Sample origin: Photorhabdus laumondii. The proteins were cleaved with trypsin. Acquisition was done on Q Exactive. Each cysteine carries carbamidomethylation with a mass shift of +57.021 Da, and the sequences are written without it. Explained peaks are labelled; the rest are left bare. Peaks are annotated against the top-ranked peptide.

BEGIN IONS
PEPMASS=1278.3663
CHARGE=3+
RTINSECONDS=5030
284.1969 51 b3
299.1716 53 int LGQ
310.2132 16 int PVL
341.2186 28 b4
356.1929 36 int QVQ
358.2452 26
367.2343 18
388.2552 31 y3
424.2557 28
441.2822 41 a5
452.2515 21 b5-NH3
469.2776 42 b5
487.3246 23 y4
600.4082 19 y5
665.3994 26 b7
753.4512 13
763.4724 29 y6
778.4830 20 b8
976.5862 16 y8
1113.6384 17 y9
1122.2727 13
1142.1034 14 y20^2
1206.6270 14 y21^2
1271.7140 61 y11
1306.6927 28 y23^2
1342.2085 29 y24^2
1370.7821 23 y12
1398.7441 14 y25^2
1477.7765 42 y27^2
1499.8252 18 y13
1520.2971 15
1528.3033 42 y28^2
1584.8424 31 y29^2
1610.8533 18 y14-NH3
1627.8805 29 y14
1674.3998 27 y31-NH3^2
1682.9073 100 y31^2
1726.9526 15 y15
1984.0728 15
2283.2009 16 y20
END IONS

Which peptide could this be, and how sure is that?
  GILGQPVLTGTLASLEGEIEQVQEVGTHNVYLVQIK (confident)

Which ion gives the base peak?
It is y31^2 at m/z 1682.9073: the last 31 residues (PVLTGTLASLEGEIEQVQEVGTHNVYLVQIK), charge 2+.